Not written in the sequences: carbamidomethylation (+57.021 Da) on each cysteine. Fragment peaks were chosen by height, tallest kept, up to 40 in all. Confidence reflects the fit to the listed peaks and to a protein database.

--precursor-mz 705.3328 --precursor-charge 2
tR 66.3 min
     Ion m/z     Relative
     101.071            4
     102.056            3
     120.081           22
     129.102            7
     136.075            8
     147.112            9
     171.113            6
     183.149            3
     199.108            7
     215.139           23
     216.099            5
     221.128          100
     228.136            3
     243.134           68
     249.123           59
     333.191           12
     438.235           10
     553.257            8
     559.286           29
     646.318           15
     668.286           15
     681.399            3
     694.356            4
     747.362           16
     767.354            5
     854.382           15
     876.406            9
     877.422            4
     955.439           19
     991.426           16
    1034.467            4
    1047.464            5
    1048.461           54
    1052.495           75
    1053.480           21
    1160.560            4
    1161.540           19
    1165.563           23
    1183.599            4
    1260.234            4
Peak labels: 102.056 -> Imm-E; 120.081 -> Imm-F; 129.102 -> y1-H2O+; 147.112 -> y1+; 171.113 -> int LG; 221.128 -> a2+; 249.123 -> b2+; 333.191 -> y2+; 559.286 -> y4+; 646.318 -> y5+; 747.362 -> y6+; 876.406 -> y7+; 991.426 -> y8+; 1048.461 -> y9+; 1161.540 -> y10+
Sequences that fit:
#1 TFLGN[Deamidated]ETSPEWK (almost certain)
Modified residues: deamidation on N5
Formula: C64H92N14O22
Calculated mass: 1408.6511 Da
Mass error: -0.0 ppm
Cleavages seen: 9 of 11
Protein: MIP05510p (CG12973, Q9VP43)
Protein positions: 23-34
Species: Drosophila melanogaster
Neutral mass: 1408.651 Da
Order not shown by the fragments: T1-F2, P9-E10

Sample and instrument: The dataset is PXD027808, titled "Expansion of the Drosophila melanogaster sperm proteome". The sample was sourced from Drosophila melanogaster. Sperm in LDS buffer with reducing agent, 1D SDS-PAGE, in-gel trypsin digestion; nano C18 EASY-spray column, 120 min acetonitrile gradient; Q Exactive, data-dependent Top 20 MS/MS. The sample: strain: w1118; material: sperm from seminal vesicles; time: 7 days old; medium: cornmeal medium. Cleaved with trypsin. The spectra were recorded on Q Exactive.